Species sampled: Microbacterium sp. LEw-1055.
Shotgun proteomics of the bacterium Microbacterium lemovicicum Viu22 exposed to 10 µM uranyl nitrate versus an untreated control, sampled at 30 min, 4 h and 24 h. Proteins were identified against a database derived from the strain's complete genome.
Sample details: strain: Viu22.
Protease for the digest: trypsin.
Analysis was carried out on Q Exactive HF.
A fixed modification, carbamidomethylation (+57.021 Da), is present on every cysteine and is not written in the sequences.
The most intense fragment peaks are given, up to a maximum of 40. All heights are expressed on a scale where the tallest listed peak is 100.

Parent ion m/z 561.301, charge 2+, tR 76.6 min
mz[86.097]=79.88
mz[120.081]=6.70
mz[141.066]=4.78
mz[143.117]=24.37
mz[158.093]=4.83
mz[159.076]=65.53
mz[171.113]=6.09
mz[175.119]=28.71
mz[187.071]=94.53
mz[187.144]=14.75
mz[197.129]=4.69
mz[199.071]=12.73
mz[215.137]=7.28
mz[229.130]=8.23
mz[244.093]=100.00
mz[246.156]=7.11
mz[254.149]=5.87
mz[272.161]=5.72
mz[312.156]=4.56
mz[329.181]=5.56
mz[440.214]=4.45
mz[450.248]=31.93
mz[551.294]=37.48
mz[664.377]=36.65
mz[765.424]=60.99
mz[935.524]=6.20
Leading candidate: DAGLTLTGFAR
Estimated confidence: 99%
Modifications: none; Elemental formula: C49H80N14O16; Intensity explained: 96%; Bonds covered: 8 of 10; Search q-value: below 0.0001; Observed mass: 1120.587 Da; Order not fixed by the main ion series: D1-A2, G8-F9
Fragment assignments: 175.119 y(1), 246.156 y(2), 450.248 y(4), 551.294 y(5), 664.377 y(6), 765.424 y(7), 935.524 y(9), 187.071 b(2), 244.093 b(3), 158.093 y(1)-NH3, 229.130 y(2)-NH3, 440.214 b(5)-H2O, 159.076 a(2), 143.117 int GL-CO, 171.113 int GL, 187.144 int LT-CO, 197.129 int LT-H2O, 215.137 int LT, 254.149 int GLT-H2O, 272.161 int GLT, 86.097 Imm-L/I, 120.081 Imm-F